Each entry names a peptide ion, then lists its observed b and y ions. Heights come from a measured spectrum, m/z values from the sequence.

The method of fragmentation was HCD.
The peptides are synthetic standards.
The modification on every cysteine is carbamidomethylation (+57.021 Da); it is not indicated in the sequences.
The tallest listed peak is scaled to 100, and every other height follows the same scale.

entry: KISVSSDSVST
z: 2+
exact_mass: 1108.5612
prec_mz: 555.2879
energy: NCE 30
#Peak m/z, intensity %, ion
120.07, 55, y1
207.10, 100, y2
242.19, 7, b2
306.17, 2, y3
329.22, 4, b3
359.19, 1, b7^2
402.71, 11, b8^2
428.29, 11, b4
495.76, 14, b10^2
515.32, 6, b5
602.35, 4, b6
682.29, 1, y7
717.38, 18, b7
804.41, 55, b8
903.48, 82, b9
990.51, 17, b10
END

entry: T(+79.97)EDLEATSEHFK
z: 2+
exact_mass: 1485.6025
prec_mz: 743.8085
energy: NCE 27
#Peak m/z, intensity %, ion
147.11, 9, y1
294.18, 16, y2
311.06, 2, b2
426.09, 6, b3
431.24, 13, y3
531.27, 19, y9^2
560.28, 8, y4
588.78, 24, y10^2
647.31, 29, y5
653.30, 10, y11^2
748.36, 50, y6
819.40, 100, y7
948.44, 77, y8
1061.53, 70, y9
1176.55, 32, y10
1305.60, 12, y11
END

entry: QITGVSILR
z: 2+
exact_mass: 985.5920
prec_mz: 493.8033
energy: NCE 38
#Peak m/z, intensity %, ion
175.12, 30, y1
242.15, 7, b2
288.20, 9, y2
343.20, 1, b3
401.29, 9, y3
488.32, 75, y4
587.39, 16, y5
644.41, 49, y6
745.46, 100, y7
858.54, 6, y8
END

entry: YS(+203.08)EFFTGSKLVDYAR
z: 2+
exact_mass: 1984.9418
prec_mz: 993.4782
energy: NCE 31
#Peak m/z, intensity %, ion
409.22, 97, y3
555.30, 16, y10^2
628.84, 23, y11^2
702.37, 57, y12^2
766.89, 47, y13^2
864.49, 26, y7
1008.55, 87, y9
1109.59, 100, y10
1256.66, 57, y11
1403.73, 21, y12
END

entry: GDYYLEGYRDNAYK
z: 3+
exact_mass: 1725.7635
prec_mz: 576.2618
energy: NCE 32
#Peak m/z, intensity %, ion
147.11, 19, y1
173.06, 10, b2
310.18, 15, y2
336.12, 13, b3
381.21, 3, y3
465.23, 2, y7^2
493.74, 17, y8^2
495.26, 9, y4
558.26, 35, y9^2
559.25, 4, b9^2
610.28, 2, y5
614.80, 100, y10^2
696.33, 84, y11^2
766.38, 2, y6
777.86, 32, y12^2
929.45, 2, y7
986.47, 15, y8
1115.51, 15, y9
1228.60, 7, y10
END

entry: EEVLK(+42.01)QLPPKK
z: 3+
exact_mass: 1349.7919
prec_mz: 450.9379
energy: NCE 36
#Peak m/z, intensity %, ion
147.11, 24, y1
235.16, 8, y4^2
259.09, 9, b2
275.21, 14, y2
358.16, 5, b3
372.26, 28, y3
440.78, 3, y7^2
469.31, 100, y4
471.24, 2, b4
497.33, 5, y8^2
582.40, 10, y5
710.46, 5, y6
880.56, 9, y7
END

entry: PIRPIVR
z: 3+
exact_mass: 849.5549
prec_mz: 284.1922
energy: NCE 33
#Peak m/z, intensity %, ion
175.12, 62, y1
211.14, 24, b2
242.67, 10, y4^2
274.19, 18, y2
320.72, 14, y5^2
367.25, 5, b3
377.26, 68, y6^2
387.27, 15, y3
484.32, 100, y4
END

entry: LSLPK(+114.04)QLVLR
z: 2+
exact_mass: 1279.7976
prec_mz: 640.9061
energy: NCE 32
#Peak m/z, intensity %, ion
175.12, 4, y1
201.12, 8, b2
288.20, 3, y2
387.27, 3, y3
435.78, 1, y6^2
484.31, 100, y7^2
500.36, 3, y4
540.85, 22, y8^2
584.36, 2, y9^2
628.41, 8, y5
870.55, 6, y6
967.60, 54, y7
1080.69, 7, y8
1167.72, 2, y9
END

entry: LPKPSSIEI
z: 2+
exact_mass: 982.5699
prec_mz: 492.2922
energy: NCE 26
#Peak m/z, intensity %, ion
132.10, 51, y1
211.14, 8, b2
261.14, 18, y2
305.68, 2, b6^2
339.24, 9, b3
362.22, 5, b7^2
374.23, 2, y3
426.74, 54, b8^2
435.75, 55, y8^2
523.32, 1, b5
610.36, 22, b6
645.35, 11, y6
723.44, 80, b7
773.44, 18, y7
852.48, 100, b8
870.49, 38, y8
END

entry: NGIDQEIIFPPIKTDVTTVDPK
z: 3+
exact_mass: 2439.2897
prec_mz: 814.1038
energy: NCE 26
#Peak m/z, intensity %, ion
147.11, 9, y1
172.07, 41, b2
244.17, 100, y2
285.16, 51, b3
359.19, 5, y3
400.18, 17, b4
552.30, 7, y10^2
559.31, 4, y5
657.28, 5, b6
705.90, 85, y13^2
770.37, 5, b7
779.43, 42, y14^2
835.97, 29, y15^2
874.45, 7, y8
883.45, 8, b8
892.51, 29, y16^2
957.04, 23, y17^2
975.50, 5, y9
1021.06, 15, y18^2
1030.52, 7, b9
1078.58, 71, y19^2
1135.12, 7, y20^2
1313.73, 9, y12
1410.78, 15, y13
END

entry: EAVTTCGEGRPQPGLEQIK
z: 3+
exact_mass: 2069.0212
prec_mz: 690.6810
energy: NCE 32
#Peak m/z, intensity %, ion
147.11, 26, y1
201.09, 67, b2
260.20, 17, y2
300.16, 15, b3
388.26, 9, y3
401.20, 4, b4
517.30, 10, y4
611.85, 29, y11^2
676.37, 7, y12^2
692.32, 7, b13^2
704.88, 74, y13^2
777.37, 4, b15^2
784.46, 30, y7
784.90, 89, y14^2
835.42, 74, y15^2
885.94, 100, y16^2
935.48, 23, y17^2
1009.57, 12, y9
1222.69, 4, y11
1383.63, 8, b13
1408.75, 4, y13
END

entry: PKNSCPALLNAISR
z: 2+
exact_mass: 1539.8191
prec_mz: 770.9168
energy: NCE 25
#Peak m/z, intensity %, ion
175.12, 5, y1
226.15, 41, b2
262.15, 6, y2
340.20, 16, b3
375.24, 3, y3
427.23, 10, b4
446.27, 4, y4
477.79, 2, y9^2
557.81, 3, y10^2
560.32, 11, y5
587.26, 54, b5
658.34, 2, y12^2
673.40, 14, y6
684.31, 2, b6
722.39, 31, y13^2
755.35, 5, b7
786.48, 8, y7
857.52, 3, y8
868.43, 9, b8
954.57, 100, y9
981.52, 6, b9
1095.56, 3, b10
1114.60, 19, y10
1166.60, 1, b11
1201.64, 25, y11
1279.68, 3, b12
1315.68, 58, y12
1366.71, 2, b13
END

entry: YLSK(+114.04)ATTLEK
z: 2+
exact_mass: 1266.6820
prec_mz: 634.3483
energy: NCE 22
#Peak m/z, intensity %, ion
147.11, 13, y1
276.16, 10, y2
277.15, 37, b2
364.19, 8, b3
490.29, 13, y4
496.27, 72, y8^2
496.77, 22, b8^2
552.82, 12, y9^2
591.33, 20, y5
606.32, 23, b4
662.37, 26, y6
778.41, 7, b6
904.51, 16, y7
991.54, 100, y8
992.54, 31, b8
1121.58, 17, b9
END